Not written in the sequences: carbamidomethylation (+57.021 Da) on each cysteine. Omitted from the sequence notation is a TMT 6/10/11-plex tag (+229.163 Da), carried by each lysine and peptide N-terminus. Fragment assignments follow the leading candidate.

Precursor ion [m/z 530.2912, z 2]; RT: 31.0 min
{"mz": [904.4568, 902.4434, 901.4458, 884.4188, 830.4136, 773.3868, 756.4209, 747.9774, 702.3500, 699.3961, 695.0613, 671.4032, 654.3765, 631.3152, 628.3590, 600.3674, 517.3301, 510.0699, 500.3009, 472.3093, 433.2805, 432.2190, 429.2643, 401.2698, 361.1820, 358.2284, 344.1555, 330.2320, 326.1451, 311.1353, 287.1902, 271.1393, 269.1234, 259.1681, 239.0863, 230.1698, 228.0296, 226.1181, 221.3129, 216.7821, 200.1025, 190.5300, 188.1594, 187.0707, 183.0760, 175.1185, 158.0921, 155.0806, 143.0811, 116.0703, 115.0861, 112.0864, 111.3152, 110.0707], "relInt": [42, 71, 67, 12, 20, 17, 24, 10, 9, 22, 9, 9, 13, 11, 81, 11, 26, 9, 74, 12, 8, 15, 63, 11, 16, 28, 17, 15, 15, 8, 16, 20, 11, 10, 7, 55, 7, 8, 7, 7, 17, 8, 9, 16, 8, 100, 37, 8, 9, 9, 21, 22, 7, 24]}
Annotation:
y1 +R	175.1185
y3 +GE	361.1820
y4 +A	432.2190
y6 +AQ	631.3152
y7 +A	702.3500
y8 +A	773.3868
b1 +G	287.1902
b2 +A	358.2284
b3 +A	429.2643
b4 +A	500.3009
b5 +Q	628.3590
b6 +A	699.3961
b7 +G	756.4209
y1-17	158.0921
y3-17	344.1555
a2	330.2320
a3	401.2698
a4	472.3093
a5	600.3674
a6	671.4032
internal AA-28	115.0861
internal AA	143.0811
internal GE	187.0707
internal AQ	200.1025
internal AAQ	271.1393
imm(R-17)	112.0864
intact tag	230.1698
Candidate: GAAAQAGER, probability 99%
PTMs: only the fixed ones | Theoretical neutral mass: 1058.5672 Da | Bond coverage: 8 of 8 | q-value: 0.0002 | From protein: Msx2-interacting protein (SPEN, Q96T58) | Residues: 2104-2112 | Species: Homo sapiens | Order taken from the database: none

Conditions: The sample analysed here came from Homo sapiens. Protease: trypsin. The instrument in this experiment was Q Exactive.